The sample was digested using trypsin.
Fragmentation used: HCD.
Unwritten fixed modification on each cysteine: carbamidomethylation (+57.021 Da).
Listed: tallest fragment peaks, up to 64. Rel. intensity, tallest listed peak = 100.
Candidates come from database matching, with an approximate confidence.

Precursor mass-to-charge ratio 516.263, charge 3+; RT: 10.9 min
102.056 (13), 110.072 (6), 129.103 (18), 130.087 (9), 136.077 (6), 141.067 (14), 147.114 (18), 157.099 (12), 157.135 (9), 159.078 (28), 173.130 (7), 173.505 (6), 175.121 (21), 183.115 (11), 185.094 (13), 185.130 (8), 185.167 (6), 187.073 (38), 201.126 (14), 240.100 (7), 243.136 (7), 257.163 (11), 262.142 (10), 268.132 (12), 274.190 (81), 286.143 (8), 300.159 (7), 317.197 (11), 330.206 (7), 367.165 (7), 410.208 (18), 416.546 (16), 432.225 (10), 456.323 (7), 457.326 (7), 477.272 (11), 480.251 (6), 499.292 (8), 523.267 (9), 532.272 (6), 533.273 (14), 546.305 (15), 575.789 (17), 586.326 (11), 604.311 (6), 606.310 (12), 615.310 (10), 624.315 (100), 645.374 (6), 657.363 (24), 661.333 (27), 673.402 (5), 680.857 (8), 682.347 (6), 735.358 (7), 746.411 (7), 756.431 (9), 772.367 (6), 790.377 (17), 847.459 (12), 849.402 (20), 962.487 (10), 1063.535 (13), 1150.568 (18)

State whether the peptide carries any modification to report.
No reportable modification.

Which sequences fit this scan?
GEIPSTLNEESKDK
Estimated probability: 99%

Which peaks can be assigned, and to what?
y1: 147.114
y2: 262.142
y4: 477.272
y5: 606.310
y6: 735.358
y7: 849.402
y8: 962.487
y9: 1063.535
y9++: 532.272
y10: 1150.568
y10++: 575.789
y11++: 624.315
y11+++: 416.546
y12++: 680.857
b2: 187.073
b3: 300.159
y1-H2O: 129.103
y1-NH3: 130.087
y9-H2O++: 523.267
y11-H2O++: 615.310
a2: 159.078
internal-PST-H2O: 268.132
internal-PST: 286.143
imm(E): 102.056